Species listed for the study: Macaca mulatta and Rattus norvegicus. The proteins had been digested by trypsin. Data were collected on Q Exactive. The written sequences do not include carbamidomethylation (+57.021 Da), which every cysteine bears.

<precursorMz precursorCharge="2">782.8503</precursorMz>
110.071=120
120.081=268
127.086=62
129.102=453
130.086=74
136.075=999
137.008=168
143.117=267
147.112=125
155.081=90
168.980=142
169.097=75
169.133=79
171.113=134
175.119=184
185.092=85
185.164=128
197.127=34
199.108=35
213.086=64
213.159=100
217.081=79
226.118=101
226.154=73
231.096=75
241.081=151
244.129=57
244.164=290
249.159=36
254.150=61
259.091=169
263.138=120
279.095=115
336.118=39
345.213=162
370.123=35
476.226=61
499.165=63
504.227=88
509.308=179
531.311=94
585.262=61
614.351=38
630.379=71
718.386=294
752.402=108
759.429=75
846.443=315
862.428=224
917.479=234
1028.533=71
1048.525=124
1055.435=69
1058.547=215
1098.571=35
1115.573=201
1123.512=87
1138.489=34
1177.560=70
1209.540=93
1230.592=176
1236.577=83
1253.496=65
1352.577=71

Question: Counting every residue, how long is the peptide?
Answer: Residue count: 14.

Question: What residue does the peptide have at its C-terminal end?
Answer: Arginine (R).

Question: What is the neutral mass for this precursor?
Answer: The m/z less the proton mass (1.00728), all multiplied by 2, is 1563.686 Da.

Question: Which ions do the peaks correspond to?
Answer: 175.119 y1 | 718.386 y6 | 846.443 y8 | 917.479 y9 | 1048.525 y10 | 1177.560 y11 | 259.091 b2 | 241.081 b2-H2O | 370.123 b3-H2O | 499.165 b4-H2O | 231.096 a2 | 226.118 internal-GAP | 120.081 immonium F

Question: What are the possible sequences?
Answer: {"EEEEMAGAPQ[Deamidated]GLFR": 0.90}

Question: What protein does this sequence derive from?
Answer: Chromogranin-A (CHGA, A0A5F7Z8Q1, Macaca mulatta), residues 445 to 458 (not unique: other genes encoding it, 1).

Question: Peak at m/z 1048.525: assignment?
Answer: Identity of m/z 1048.525: y10 - the last 10 residues (MAGAPQGLFR), charge 1+.

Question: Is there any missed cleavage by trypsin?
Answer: The peptide contains none.